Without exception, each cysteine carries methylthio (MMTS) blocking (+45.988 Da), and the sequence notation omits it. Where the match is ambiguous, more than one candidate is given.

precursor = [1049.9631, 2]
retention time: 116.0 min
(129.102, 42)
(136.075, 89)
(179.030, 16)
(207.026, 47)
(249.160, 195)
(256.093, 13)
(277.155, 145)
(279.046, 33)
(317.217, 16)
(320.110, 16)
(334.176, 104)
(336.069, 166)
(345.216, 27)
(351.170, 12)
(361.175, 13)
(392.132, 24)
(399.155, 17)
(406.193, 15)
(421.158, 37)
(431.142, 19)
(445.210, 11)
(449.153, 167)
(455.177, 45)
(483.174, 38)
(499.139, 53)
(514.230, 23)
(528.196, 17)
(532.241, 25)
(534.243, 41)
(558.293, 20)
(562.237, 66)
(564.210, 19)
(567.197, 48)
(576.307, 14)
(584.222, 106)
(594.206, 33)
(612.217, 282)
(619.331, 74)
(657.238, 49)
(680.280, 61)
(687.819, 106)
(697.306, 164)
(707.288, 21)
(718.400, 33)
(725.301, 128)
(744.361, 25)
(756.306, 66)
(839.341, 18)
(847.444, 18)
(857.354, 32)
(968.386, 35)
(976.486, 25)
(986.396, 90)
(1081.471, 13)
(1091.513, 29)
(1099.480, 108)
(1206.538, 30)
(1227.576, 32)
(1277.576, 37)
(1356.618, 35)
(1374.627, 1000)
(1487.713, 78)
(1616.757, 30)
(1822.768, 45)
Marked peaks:
- y(5), 619.331
- y(6) +V, 718.400
- y(7) +E, 847.444
- y(8) +E, 976.486
- y(9) +D, 1091.513
- y(10) +D, 1206.538
- y(11) +A, 1277.576
- y(12) +P, 1374.627
- y(12)(2+), 687.819
- y(13) +I, 1487.713
- y(13)(2+), 744.361
- y(14) +E, 1616.757
- y(16) +GC, 1822.768
- b(2) +YL, 277.155
- b(3) +G, 334.176
- b(4) +C, 483.174
- b(5) +E, 612.217
- b(6) +I, 725.301
- y(12)-H2O, 1356.618
- b(5)-H2O, 594.206
- b(6)-H2O, 707.288
- a(2), 249.160
- a(4), 455.177
- a(5), 584.222
- a(6), 697.306
- internal GC-CO, 179.030
- internal GC, 207.026
- internal CE, 279.046
- internal LGC, 320.110
- internal GCE, 336.069
- internal CEI, 392.132
- internal PADD, 399.155
- internal ADDE, 431.142
- internal LGCE, 449.153
- internal PADDE, 528.196
- internal PADDEE, 657.238
- Imm-Y, 136.075
Candidate: YLGCEIPADDEEVTEIKE (99%)
PTMs: only the fixed ones; Calculated mass: 2097.9122 Da; Precursor mass error: -0.3 ppm; Matched intensity: 79%; Organism: Heligmosomoides polygyrus; Observed mass: 2097.912 Da; Peptide ends: one end was not made by the enzyme; Order taken from the database: Y1-L2, T14-E18

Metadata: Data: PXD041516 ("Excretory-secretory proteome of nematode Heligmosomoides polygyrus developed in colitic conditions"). The analysed material came from Heligmosomoides polygyrus bakeri. Sample details: material: excretory-secretory products; time: L4 stage (6 days post infection). The enzyme used for digestion was trypsin. Data acquired on LTQ Orbitrap Elite.